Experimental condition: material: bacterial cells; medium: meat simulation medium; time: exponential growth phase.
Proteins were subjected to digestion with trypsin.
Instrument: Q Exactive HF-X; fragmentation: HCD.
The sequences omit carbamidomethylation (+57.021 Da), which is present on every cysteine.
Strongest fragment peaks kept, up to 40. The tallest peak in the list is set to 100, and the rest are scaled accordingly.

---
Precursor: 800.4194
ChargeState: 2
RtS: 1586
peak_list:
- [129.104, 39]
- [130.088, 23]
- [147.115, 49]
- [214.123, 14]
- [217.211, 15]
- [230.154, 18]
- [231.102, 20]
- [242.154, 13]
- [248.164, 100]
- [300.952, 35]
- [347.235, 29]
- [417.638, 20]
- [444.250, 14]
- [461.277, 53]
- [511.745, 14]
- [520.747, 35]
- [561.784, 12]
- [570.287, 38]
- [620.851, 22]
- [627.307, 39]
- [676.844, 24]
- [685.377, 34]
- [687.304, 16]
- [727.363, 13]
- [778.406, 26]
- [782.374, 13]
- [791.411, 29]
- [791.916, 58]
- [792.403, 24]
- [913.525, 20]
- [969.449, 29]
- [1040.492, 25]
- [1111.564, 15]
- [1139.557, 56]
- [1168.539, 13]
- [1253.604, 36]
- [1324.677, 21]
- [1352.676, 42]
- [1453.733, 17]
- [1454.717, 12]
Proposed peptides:
  TEEGNRGPQAVNVTK, 0.99
Modifications: none
Elemental formula: C65H110N22O25
Calculated monoisotopic mass: 1598.8012 Da
Precursor mass error: +14.4 ppm
Matched intensity: 82%
Backbone bonds with an ion: 9 of 14
Protein's organism: Carnobacterium maltaromaticum
Cleavage: one end was not made by the enzyme
Order not shown by the fragments: T1-E2, G4-R6, G7-Q9
Fragment ions: 248.164: y2, 791.916: prec-NH3^2, 1139.557: b11, 461.277: y4, 147.115: y1, 1352.676: b13, 129.104: y1-H2O, 627.307: b12^2, 570.287: b11^2, 1253.604: b12, 520.747: b10^2, 685.377: y13^2, 791.411: prec-H2O^2, 969.449: b9, 347.235: y3, 1040.492: b10, 676.844: b13^2, 130.088: y1-NH3, 620.851: y12^2, 1324.677: a13, 913.525: y9, 231.102: b2, 230.154: y2-H2O, 1453.733: b14, 1111.564: a11, 444.250: y4-NH3, 511.745: b10-H2O^2, 214.123: int(VN), 727.363: b14^2